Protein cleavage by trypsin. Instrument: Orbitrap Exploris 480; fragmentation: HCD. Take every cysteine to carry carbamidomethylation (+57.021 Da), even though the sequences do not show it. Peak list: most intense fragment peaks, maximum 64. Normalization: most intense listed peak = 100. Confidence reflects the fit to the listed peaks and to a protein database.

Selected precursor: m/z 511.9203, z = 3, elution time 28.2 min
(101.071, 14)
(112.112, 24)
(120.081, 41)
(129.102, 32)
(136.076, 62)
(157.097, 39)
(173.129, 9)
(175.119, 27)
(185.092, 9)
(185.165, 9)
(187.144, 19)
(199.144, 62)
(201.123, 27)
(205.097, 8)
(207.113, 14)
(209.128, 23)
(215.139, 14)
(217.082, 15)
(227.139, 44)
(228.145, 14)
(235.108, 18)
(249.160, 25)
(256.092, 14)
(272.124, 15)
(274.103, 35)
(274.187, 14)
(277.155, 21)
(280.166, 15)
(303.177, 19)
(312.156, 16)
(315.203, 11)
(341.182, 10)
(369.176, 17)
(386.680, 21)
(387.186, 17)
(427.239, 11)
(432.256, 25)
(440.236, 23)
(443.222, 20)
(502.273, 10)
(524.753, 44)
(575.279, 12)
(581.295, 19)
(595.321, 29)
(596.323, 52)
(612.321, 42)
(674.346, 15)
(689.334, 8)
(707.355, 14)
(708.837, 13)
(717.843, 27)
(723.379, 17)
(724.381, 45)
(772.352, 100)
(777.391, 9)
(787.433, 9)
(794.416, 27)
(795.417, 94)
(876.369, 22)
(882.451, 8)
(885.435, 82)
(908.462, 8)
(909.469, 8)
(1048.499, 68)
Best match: VGDTLYLCTAHQR
How sure: 0.99
Theoretical neutral mass: 1532.7406 Da; Precursor error: -1.0 ppm; Explained intensity: 51%; Measured neutral mass: 1532.739 Da
Fragment ions:
(101.071, 14) (immonium Q)
(112.112, 24) (?)
(120.081, 41) (?)
(129.102, 32) (a2)
(136.076, 62) (immonium Y)
(157.097, 39) (b2)
(173.129, 9) (?)
(175.119, 27) (y1)
(185.092, 9) (?)
(185.165, 9) (?)
(187.144, 19) (int TL-CO)
(199.144, 62) (?)
(201.123, 27) (?)
(205.097, 8) (?)
(207.113, 14) (?)
(209.128, 23) (?)
(215.139, 14) (int TL)
(217.082, 15) (int DT)
(227.139, 44) (?)
(228.145, 14) (?)
(235.108, 18) (?)
(249.160, 25) (int LY-CO)
(256.092, 14) (int GDT-H2O)
(272.124, 15) (b3)
(274.103, 35) (int GDT)
(274.187, 14) (?)
(277.155, 21) (int LY)
(280.166, 15) (?)
(303.177, 19) (y2)
(312.156, 16) (?)
(315.203, 11) (?)
(341.182, 10) (?)
(369.176, 17) (?)
(386.680, 21) (y6++)
(387.186, 17) (int GDTL)
(427.239, 11) (?)
(432.256, 25) (?)
(440.236, 23) (y3)
(443.222, 20) (y7++)
(502.273, 10) (?)
(524.753, 44) (y8++)
(575.279, 12) (?)
(581.295, 19) (y9++)
(595.321, 29) (?)
(596.323, 52) (?)
(612.321, 42) (y5)
(674.346, 15) (?)
(689.334, 8) (y11++)
(707.355, 14) (?)
(708.837, 13) (y12-H2O++)
(717.843, 27) (y12++)
(723.379, 17) (?)
(724.381, 45) (?)
(772.352, 100) (y6)
(777.391, 9) (?)
(787.433, 9) (?)
(794.416, 27) (?)
(795.417, 94) (?)
(876.369, 22) (?)
(882.451, 8) (?)
(885.435, 82) (y7)
(908.462, 8) (?)
(909.469, 8) (?)
(1048.499, 68) (y8)